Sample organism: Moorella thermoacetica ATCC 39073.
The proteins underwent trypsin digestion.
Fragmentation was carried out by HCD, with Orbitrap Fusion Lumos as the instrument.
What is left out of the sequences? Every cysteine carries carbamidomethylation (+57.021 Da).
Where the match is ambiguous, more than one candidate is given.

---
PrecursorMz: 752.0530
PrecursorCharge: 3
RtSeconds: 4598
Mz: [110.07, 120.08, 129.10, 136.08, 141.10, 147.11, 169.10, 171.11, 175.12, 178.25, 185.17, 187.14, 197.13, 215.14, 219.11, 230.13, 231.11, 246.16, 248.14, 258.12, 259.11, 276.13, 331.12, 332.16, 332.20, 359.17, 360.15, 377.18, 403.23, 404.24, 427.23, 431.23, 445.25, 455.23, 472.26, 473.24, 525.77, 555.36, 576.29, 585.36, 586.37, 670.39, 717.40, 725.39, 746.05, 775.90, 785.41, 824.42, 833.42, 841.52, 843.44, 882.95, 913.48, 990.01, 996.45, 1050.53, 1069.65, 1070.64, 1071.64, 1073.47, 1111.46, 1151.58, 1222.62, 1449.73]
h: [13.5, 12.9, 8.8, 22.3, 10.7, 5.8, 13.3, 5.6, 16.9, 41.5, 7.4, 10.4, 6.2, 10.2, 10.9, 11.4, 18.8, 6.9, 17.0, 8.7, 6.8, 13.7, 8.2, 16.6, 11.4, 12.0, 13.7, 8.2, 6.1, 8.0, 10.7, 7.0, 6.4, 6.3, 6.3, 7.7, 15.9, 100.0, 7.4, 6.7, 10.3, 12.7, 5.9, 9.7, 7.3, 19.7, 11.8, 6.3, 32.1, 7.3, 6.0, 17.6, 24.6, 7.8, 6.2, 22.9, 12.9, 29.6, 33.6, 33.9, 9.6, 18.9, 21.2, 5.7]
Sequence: QFTLVDTGGIATHQDDPLVAR
Probability correct: 99%
PTMs: none; Mass error: -0.8 ppm; Intensity explained: 58%; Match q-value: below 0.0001; Neutral mass: 2253.137 Da; Residues whose order the peaks leave open: Q1-F2, G8-I10, P17-V19
Marked peaks: 110.07 (immonium H), 120.08 (immonium F), 171.11 (internal GI), 175.12 (y1), 187.14 (internal TL-CO), 197.13 (internal TL-H2O), 215.14 (internal TL), 246.16 (y2), 248.14 (a2), 258.12 (b2-H2O), 259.11 (b2-NH3), 276.13 (b2), 331.12 (internal DTGG), 359.17 (b3-H2O), 360.15 (b3-NH3), 377.18 (b3), 472.26 (b4-H2O), 473.24 (b4-NH3), 525.77 (y9(2+)), 555.36 (y5), 576.29 (y10(2+)), 670.39 (y6), 725.39 (y14(2+)), 746.05 (precursor-H2O(3+)), 775.90 (y15(2+)), 785.41 (y7), 824.42 (y16-H2O(2+)), 833.42 (y16(2+)), 882.95 (y17(2+)), 913.48 (y8), 990.01 (y19(2+)), 1050.53 (y9), 1151.58 (y10), 1222.62 (y11), 1449.73 (y14)